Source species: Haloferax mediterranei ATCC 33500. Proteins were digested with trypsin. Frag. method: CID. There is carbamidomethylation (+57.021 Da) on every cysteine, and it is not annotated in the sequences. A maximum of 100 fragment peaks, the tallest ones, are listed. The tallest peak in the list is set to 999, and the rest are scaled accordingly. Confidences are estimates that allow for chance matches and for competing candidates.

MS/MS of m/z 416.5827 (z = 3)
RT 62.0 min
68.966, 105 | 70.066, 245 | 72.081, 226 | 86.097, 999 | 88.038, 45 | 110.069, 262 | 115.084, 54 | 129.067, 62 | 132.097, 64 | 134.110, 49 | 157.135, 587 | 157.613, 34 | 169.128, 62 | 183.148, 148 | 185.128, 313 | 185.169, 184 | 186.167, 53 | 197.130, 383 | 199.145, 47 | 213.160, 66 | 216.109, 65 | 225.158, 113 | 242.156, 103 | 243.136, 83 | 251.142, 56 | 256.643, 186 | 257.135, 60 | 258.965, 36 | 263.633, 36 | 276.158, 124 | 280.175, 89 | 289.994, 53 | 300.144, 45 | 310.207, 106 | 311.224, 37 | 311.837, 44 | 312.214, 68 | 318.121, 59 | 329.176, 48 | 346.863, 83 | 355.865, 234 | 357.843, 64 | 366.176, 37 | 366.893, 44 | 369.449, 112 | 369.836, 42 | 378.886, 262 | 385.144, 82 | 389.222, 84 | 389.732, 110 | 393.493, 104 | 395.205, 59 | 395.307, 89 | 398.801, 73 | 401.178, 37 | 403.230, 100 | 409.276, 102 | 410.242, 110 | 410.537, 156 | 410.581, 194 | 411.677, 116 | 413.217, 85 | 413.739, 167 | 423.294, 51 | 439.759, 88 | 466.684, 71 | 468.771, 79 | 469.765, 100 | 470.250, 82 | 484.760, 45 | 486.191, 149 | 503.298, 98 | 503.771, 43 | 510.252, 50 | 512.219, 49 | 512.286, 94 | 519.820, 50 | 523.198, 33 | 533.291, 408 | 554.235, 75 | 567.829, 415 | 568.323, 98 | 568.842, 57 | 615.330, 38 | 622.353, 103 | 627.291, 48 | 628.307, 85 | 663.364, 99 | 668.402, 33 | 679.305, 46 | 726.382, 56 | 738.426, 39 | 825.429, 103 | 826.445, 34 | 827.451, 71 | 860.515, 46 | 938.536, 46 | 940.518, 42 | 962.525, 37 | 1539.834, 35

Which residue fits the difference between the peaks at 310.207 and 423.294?
Gap of 113.087 observed, consistent with residue mass 113.084 for leucine or isoleucine (L/I).

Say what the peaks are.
[(276.16, "y2+ +EK"), (413.22, "y3+ +H"), (512.29, "y4+ +V"), (256.64, "y4++"), (726.38, "y6+ +VD"), (938.54, "y8+ +LV"), (469.77, "y8++"), (567.83, "y10++ +PV"), (310.21, "b3+ +LPV"), (423.29, "b4+ +L"), (395.21, "y3-H2O+"), (183.15, "a2+"), (410.58, "prec-H2O+++"), (366.18, "internal VHE"), (70.07, "P immonium"), (72.08, "V immonium"), (86.10, "L/I immonium"), (110.07, "H immonium")]

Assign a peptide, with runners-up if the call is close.
LPVLVVDVHEK
P(correct): 99%

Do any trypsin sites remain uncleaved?
No.